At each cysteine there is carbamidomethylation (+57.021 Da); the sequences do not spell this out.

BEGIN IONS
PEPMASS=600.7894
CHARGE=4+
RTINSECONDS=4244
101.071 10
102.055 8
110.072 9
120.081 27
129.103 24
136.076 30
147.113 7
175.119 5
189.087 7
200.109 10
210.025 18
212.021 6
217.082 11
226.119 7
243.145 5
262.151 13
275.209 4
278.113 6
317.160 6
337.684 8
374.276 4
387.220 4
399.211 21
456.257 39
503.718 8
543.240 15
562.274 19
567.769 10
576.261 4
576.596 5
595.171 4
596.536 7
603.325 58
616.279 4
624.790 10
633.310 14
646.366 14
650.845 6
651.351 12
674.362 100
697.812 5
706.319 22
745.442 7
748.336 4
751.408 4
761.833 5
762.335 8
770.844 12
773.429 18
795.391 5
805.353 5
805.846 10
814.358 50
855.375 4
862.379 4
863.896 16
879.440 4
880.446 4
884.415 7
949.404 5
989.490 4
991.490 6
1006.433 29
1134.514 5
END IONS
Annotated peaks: {"102.055": "imm. E", "110.072": "imm. H", "120.081": "imm. F", "136.076": "imm. Y", "175.119": "y1", "189.087": "int(SE-CO)", "200.109": "y3^2", "217.082": "int(SE)", "243.145": "int(NK)", "262.151": "y2", "278.113": "int(YN)", "317.160": "y5^2", "337.684": "b6^2", "387.220": "b7^2", "399.211": "y3", "456.257": "b4", "503.718": "y9^2", "543.240": "y14^3", "562.274": "y4", "567.769": "y10^2", "576.261": "y15^3", "576.596": "y15^3 13C", "596.536": "prec-NH3^4", "603.325": "b5", "616.279": "y5-NH3", "624.790": "y11^2", "633.310": "y5", "646.366": "a6", "674.362": "b6", "697.812": "y12-NH3^2", "706.319": "y12^2", "748.336": "y6", "761.833": "y13-H2O^2", "762.335": "y13-NH3^2", "770.844": "y13^2", "773.429": "b7", "805.353": "y14-H2O^2", "805.846": "y14-NH3^2", "814.358": "y14^2", "855.375": "y15-NH3^2", "862.379": "y7", "863.896": "y15^2", "884.415": "b16^2", "949.404": "y8", "1006.433": "y9", "1134.514": "y10"}
Matches: {"RALDFAVSEYNKGSNDAYHSR": 0.99}
Modified residues: none
Precursor error: +1.3 ppm
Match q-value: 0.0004
Species: Mus musculus
Precursor neutral mass: 2399.128 Da
Residues whose order the peaks leave open: R1-D4

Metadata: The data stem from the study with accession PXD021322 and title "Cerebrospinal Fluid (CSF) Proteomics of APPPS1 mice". Sample: Mus musculus. The study explores proteome changes in the cerebrospinal fluid of APPPS1 transgenic mice, a model of β-amyloidosis, across age and disease. The aim is to relate cerebrospinal fluid protein changes to disease-state microglia signatures. Conditions of this sample: material: cerebrospinal fluid; time: adult. Proteins were cut into peptides with trypsin. Peptides were fragmented with HCD and the spectra were recorded on Q Exactive.